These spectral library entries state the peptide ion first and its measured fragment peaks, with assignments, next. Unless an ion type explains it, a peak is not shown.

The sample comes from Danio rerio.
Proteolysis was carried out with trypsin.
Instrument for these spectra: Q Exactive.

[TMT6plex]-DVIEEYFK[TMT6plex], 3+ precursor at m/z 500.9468
BEGIN PEAKS
#1 102.056 [25] <imm. E>
#2 120.081 [53] <imm. F>
#3 136.076 [100] <imm. Y>
#4 230.170 [37] <whole tag>
#5 345.197 [55] <b1>
#6 376.276 [73] <y1>
#7 416.271 [34] <a2>
#8 444.266 [74] <b2>
#9 523.344 [53] <y2>
#10 529.357 [6] <a3>
#11 557.351 [36] <b3>
#12 658.397 [13] <a4>
#13 686.394 [47] <b4>
#14 787.436 [5] <a5>
#15 815.430 [19] <b5>
END PEAKS
Estimated confidence: near certain, 99%

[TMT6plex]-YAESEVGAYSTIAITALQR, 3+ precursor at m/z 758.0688
BEGIN PEAKS
#1 136.076 [100] <imm. Y>
#2 175.119 [42] <y1>
#3 230.170 [49] <whole tag>
#4 588.348 [16] <y5>
#5 593.314 [19] <b3>
#6 701.430 [42] <y6>
#7 772.469 [63] <y7>
#8 781.394 [17] <a5>
#9 809.388 [100] <b5>
#10 885.553 [16] <y8>
#11 908.456 [22] <b6>
#12 965.478 [55] <b7>
#13 986.607 [17] <y9>
#14 1036.512 [59] <b8>
END PEAKS
Estimated confidence: near certain, 99%

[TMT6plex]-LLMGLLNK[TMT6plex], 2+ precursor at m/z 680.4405
BEGIN PEAKS
#1 230.171 [100] <whole tag>
#2 315.260 [22] <a1>
#3 343.254 [52] <b1>
#4 376.276 [9] <y1>
#5 456.340 [27] <b2>
#6 490.320 [21] <y2>
#7 603.405 [16] <y3>
#8 644.403 [26] <b4>
#9 757.489 [21] <b5>
#10 773.509 [21] <y5>
#11 870.567 [7] <b6>
#12 904.547 [6] <y6>
#13 1017.640 [9] <y7>
END PEAKS
Estimated confidence: near certain, 99%